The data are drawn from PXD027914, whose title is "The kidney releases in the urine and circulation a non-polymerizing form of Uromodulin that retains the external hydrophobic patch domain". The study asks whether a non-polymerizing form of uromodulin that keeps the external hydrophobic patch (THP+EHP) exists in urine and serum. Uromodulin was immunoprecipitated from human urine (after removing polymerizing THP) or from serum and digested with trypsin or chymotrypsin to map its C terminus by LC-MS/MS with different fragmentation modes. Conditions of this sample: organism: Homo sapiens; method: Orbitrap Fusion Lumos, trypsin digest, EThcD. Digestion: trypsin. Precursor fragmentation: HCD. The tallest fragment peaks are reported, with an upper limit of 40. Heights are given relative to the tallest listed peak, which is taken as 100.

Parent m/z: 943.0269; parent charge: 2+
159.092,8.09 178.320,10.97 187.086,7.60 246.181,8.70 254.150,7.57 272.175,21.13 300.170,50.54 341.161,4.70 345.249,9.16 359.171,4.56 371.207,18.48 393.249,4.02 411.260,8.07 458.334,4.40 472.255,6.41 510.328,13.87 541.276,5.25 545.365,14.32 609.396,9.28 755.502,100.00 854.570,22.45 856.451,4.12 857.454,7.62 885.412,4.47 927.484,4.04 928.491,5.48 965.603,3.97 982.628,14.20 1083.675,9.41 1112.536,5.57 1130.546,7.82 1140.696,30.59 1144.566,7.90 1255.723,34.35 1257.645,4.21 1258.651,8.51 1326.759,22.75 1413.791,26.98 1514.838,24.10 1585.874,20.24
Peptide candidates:
  LWATSADGTQVPISLVVK | 0.99
Molecular formula: C86H141N21O26
Calculated mass: 1884.0357 Da
Precursor error: +1.9 ppm
Intensity explained: 88%
Bond coverage: 14 of 17
Annotated peaks: y2 = 246.181 | y3 = 345.249 | y4 = 458.334 | y5 = 545.365 | y7 = 755.502 | y8 = 854.570 | y9 = 982.628 | y10 = 1083.675 | y11 = 1140.696 | y12 = 1255.723 | y13 = 1326.759 | y14 = 1413.791 | y15 = 1514.838 | y16 = 1585.874 | b2 = 300.170 | b3 = 371.207 | b4 = 472.255 | b11 = 1130.546 | y9-NH3 = 965.603 | b5-H2O = 541.276 | b9-H2O = 885.412 | b11-H2O = 1112.536 | a2 = 272.175 | internal WAT-H2O = 341.161 | internal WAT = 359.171 | internal PISL = 411.260 | internal PISLV = 510.328 | internal PISLVV = 609.396 | imm. W = 159.092